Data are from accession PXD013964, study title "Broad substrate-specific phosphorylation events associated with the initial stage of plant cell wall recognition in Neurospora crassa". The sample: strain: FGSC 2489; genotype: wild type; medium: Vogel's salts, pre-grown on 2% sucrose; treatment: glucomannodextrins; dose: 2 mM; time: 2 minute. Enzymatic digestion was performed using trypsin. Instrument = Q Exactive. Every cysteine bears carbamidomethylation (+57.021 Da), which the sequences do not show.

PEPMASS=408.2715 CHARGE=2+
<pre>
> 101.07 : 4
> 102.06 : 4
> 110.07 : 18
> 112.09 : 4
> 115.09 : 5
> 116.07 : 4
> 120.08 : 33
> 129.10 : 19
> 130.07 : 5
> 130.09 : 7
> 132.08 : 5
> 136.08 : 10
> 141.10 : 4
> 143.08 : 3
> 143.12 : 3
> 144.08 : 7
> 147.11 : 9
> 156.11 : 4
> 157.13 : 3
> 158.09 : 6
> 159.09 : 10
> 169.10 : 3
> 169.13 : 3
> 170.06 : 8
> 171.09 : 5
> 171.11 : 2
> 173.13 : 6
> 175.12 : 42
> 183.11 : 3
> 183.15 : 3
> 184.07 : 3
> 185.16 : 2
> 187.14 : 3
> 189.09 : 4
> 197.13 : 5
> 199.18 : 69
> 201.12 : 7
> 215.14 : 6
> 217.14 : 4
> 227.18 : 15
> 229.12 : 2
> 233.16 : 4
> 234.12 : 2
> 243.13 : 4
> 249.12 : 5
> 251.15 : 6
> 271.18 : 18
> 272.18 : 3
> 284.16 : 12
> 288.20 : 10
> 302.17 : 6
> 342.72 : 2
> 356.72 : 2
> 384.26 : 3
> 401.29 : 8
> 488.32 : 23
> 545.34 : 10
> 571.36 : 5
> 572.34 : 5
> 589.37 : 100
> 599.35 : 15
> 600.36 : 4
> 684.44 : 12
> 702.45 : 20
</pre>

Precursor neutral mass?
814.528 Da, where the mass equals 2 times (m/z − 1.00728).

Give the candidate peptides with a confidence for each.
LLTSILR
Confidence in the match: very high

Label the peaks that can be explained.
y1 at 175.12, y2 at 288.20, y3 at 401.29, y4 at 488.32, y5 at 589.37, y6 at 702.45, b2 at 227.18, y1-NH3 at 158.09, y2-NH3 at 271.18, y3-NH3 at 384.26, y5-H2O at 571.36, y5-NH3 at 572.34, y6-H2O at 684.44, y6-H2O²⁺ at 342.72, a2 at 199.18, int. SI-CO at 173.13, int. SI-H2O at 183.11, int. LT-CO at 187.14, int. TS at 189.09, int. LT-H2O at 197.13, int. SI at 201.12, int. LT at 215.14, int. LTS-H2O at 284.16, int. LTS at 302.17, R-NH3 immonium at 112.09

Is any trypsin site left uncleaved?
Zero missed sites.

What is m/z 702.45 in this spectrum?
Peak m/z 702.45 -> y6: the last 6 residues (LTSILR), charge 1+.

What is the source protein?
Ubiquitin conjugation factor E4 (NCU03357, V5IN07), residues 139 to 145.